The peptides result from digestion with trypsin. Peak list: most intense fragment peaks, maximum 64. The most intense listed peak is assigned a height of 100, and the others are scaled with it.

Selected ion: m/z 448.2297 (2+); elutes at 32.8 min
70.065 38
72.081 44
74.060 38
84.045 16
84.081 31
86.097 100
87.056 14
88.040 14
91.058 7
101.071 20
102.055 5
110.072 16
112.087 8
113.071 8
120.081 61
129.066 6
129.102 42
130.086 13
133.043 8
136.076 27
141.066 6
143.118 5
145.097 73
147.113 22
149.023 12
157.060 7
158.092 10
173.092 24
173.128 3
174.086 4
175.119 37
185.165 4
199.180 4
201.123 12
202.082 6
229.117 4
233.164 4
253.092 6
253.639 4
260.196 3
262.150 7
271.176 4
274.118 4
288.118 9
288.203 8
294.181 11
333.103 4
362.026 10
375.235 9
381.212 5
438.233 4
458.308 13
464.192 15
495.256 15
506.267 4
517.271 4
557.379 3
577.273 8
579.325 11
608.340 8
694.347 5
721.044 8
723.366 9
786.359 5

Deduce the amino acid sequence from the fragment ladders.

For the precursor at m/z 448.2297 in charge state 2+, the neutral mass is 894.445 Da.

y ladder as read from the C-terminus, with water plus a proton (19.018) as the base:
y1 147.113: +128.095 = K
y2 294.181: +147.068 = F
y3 381.212: +87.031 = S
y4 438.233: +57.021 = G
y5 495.256: +57.023 = G
y6 608.340: +113.084 = L/I
y7 723.366: +115.026 = D
Last y ion to whole peptide (MH+): 172.09 = a mass that would fit A + T

Start at 1.007 (a proton) and follow the b series from the N-terminus:
b2 173.092: +172.085 = a mass that would fit A + T
b3 288.118: +115.026 = D

Result: <gap 172.085>DLGGSFK, incomplete where a mass is shown. Any L could be I.

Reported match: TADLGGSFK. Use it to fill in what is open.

172.085 Da is TA, whose residues add up to 172.085.
The whole peptide comes to 894.445 Da, against 894.445 measured.

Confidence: 99%
Peak identities: 74.060 -> a1; 84.081 -> immonium K-17; 86.097 -> immonium L/I; 88.040 -> immonium D; 120.081 -> immonium F; 129.102 -> y1-18; 130.086 -> y1-17; 145.097 -> a2; 147.113 -> y1; 173.092 -> b2; 201.123 -> int DL-28; 202.082 -> int GGS; 229.117 -> int DL; 288.118 -> b3; 294.181 -> y2; 381.212 -> y3; 438.233 -> y4; 495.256 -> y5; 608.340 -> y6; 723.366 -> y7